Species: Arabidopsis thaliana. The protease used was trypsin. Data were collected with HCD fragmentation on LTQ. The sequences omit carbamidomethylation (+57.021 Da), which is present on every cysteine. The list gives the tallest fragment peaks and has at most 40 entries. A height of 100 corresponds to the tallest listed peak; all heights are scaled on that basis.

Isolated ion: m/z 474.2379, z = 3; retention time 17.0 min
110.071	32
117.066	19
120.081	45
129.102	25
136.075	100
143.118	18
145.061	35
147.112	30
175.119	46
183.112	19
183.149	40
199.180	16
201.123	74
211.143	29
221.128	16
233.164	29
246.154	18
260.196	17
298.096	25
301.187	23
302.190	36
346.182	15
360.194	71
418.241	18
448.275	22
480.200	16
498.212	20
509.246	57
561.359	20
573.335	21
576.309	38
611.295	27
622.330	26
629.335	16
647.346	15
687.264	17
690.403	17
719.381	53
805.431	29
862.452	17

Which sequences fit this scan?
CHSIIYATGATAR
Match probability: 99%
Next best: -

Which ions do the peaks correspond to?
mz,ion
110.071,immonium H
136.075,immonium Y
175.119,y1
246.154,y2
298.096,b2
418.241,y4
480.200,b4-H2O
498.212,b4
576.309,y6
611.295,b5
622.330,y12-NH3^2
629.335,y7-H2O
647.346,y7

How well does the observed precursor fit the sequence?
Error -0.7 ppm vs. calculated m/z 474.2382.

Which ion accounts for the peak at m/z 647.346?
Ion: y7. m/z: 647.346. Corresponds to the last 7 residues (ATGATAR), charge 1+.

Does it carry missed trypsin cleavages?
Zero missed sites.

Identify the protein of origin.
NADPH-dependent thioredoxin reductase 3 (NTRC, O22229), residues 187 to 199; the same sequence is also encoded elsewhere (other genes: 1).